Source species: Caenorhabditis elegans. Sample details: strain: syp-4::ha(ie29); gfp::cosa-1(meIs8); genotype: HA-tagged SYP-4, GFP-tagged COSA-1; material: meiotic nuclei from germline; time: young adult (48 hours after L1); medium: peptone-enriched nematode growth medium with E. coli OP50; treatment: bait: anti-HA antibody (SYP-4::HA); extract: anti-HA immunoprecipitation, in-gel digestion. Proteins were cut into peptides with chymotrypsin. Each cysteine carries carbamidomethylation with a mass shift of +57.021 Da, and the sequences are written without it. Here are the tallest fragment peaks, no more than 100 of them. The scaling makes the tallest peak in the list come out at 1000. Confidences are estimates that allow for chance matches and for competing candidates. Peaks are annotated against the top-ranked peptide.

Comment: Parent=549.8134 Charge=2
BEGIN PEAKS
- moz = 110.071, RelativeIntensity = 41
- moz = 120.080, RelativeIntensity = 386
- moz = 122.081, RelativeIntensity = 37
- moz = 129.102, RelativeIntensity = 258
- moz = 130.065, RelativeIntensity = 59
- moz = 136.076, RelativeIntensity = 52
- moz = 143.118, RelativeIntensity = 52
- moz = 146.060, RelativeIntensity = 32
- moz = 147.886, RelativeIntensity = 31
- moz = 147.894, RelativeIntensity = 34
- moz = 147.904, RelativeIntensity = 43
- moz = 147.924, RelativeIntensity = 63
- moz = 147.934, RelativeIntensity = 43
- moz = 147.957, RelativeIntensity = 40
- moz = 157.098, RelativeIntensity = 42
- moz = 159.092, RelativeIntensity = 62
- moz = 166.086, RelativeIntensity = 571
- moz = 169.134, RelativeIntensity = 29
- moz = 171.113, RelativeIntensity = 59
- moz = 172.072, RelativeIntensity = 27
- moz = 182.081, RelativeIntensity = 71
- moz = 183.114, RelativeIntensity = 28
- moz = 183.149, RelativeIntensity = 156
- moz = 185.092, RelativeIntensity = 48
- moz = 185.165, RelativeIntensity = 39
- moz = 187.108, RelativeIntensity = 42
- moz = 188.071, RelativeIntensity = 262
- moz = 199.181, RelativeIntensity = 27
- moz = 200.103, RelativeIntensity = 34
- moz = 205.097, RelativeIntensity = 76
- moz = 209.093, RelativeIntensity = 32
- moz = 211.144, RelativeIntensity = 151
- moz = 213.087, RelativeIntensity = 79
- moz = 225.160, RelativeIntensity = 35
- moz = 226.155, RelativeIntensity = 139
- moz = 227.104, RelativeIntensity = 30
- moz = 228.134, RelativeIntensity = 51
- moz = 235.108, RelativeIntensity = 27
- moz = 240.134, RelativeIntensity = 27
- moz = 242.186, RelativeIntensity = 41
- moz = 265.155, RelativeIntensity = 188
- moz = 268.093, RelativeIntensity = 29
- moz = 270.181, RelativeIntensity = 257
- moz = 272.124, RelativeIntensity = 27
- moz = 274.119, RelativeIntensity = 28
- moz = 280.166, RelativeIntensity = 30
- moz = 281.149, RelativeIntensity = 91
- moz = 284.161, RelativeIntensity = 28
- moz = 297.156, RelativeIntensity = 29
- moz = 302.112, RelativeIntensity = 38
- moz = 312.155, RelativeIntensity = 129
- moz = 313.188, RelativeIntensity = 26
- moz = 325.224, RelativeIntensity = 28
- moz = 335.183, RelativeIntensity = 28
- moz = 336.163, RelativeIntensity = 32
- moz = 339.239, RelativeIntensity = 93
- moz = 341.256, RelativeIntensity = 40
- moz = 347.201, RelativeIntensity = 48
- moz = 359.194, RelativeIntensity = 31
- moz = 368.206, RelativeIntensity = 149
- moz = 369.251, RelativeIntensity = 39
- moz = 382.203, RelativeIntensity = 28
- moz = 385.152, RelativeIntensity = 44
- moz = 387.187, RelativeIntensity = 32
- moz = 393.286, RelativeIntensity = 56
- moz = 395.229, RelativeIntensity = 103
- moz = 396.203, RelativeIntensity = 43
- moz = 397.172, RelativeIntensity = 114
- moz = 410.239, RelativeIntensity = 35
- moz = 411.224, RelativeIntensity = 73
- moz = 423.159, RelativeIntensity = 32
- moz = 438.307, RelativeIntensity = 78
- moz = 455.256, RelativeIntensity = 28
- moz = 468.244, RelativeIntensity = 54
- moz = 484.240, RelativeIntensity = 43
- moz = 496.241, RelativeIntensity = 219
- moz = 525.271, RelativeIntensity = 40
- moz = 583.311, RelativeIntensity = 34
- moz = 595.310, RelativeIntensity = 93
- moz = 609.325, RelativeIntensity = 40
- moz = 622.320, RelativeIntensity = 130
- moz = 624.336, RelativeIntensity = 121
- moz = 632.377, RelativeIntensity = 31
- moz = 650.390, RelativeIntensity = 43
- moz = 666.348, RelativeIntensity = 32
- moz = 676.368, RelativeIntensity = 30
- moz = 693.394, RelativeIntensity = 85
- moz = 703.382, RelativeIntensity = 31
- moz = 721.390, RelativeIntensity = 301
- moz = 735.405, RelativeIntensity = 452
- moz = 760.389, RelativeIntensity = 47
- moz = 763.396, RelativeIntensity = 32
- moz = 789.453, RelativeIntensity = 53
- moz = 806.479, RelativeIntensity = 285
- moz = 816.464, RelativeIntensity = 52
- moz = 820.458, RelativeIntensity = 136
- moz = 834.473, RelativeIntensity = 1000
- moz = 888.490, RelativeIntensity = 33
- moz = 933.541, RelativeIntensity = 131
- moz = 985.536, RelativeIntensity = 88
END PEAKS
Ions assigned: 834.473 b8; 166.086 y1; 735.405 b7; 120.080 Imm-F; 806.479 a8; 496.241 int PSPDV; 265.155 y2; 183.149 a2; 211.144 b2; 368.206 b7 2+; 933.541 b9; 622.320 int PKPSPD; 312.155 int PDV; 397.172 int PSPD; 595.310 int PSPDVV; 339.239 b3; 985.536 y9; 411.224 int PDVV; 816.464 b8-H2O; 760.389 y7; 410.239 int PKPS; 888.490 y8; 313.188 int KPS
Shortlist:
1. IPKPSPDVVF 99%
Modified residues: none; Elemental formula: C53H83N11O14; Theoretical neutral mass: 1097.6121 Da; Intensity explained: 51%; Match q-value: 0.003; Protein match: MICOS complex subunit MIC60-1 (immt-1, Q22505); Peptide ends: one end was not made by the enzyme